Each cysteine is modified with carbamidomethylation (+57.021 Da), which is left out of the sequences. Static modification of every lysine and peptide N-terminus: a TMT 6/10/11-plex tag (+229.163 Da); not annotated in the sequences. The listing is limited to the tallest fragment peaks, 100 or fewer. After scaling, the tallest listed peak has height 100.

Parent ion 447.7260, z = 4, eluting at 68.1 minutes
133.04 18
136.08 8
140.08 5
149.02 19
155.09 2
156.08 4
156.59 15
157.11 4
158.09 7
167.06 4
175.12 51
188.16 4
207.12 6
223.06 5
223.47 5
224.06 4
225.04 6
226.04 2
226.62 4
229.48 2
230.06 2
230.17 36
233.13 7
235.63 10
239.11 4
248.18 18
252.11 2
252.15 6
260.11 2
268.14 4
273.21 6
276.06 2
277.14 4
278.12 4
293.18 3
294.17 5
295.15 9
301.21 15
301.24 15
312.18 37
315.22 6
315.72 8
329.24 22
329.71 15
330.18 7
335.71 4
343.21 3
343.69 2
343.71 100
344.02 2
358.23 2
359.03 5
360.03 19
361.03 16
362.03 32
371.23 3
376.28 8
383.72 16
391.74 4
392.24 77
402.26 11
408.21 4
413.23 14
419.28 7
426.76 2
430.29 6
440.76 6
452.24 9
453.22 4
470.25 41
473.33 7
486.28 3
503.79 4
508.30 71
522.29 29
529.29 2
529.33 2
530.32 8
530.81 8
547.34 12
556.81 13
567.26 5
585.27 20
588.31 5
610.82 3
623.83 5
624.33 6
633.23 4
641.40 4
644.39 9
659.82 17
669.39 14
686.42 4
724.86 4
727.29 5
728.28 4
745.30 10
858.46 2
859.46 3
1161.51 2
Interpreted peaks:
* 175.12 = y1 +R
* 312.18 = y2 +H
* 156.59 = y2(2+)
* 413.23 = y3 +T
* 207.12 = y3(2+)
* 470.25 = y4 +G
* 235.63 = y4(2+)
* 585.27 = y5 +D
* 745.30 = y6 +C
* 301.21 = b1 +A
* 402.26 = b2 +T
* 530.32 = b3 +Q
* 686.42 = b4 +R
* 343.71 = b4(2+)
* 392.24 = b5(2+) +P
* 440.76 = b6(2+) +P
* 522.29 = b7(2+) +Y
* 659.82 = b9(2+) +CD
* 157.11 = y1-H2O
* 158.09 = y1-NH3
* 294.17 = y2-H2O
* 295.15 = y2-NH3
* 452.24 = y4-H2O
* 453.22 = y4-NH3
* 226.62 = y4-H2O(2+)
* 567.26 = y5-H2O
* 727.29 = y6-H2O
* 728.28 = y6-NH3
* 669.39 = b4-NH3
* 383.72 = b5-NH3(2+)
* 273.21 = a1
* 239.11 = int(TH)
* 276.06 = int(CD)
* 633.23 = int(PPYCD)
* 133.04 = imm C(cam)
* 136.08 = imm Y
* 230.17 = tag ion
Call: ATQRPPYCDGTHR
Match confidence: 0.99
Molecular formula: C72[13C]4H119N24[15N]O23S
Theoretical neutral mass: 1786.8736 Da
Mass error: +0.7 ppm
Matched intensity: 57%
Bonds covered: 12 of 12
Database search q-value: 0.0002
Protein match: CDGSH iron-sulfur domain-containing protein 3, mitochondrial (CISD3, P0C7P0)
Protein positions: 102-114
Neutral mass: 1786.875 Da

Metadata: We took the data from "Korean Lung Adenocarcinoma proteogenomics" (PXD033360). Origin (species): Homo sapiens. Recorded for this sample: material: lung tissue; clinical group: never-smoker lung adenocarcinoma without EGFR or ALK alteration; extract: tryptic peptides, high-pH reversed-phase fraction, global proteome; fraction: 1. Protein cleavage by trypsin. The instrument in this experiment was Q Exactive; ions were fragmented by HCD.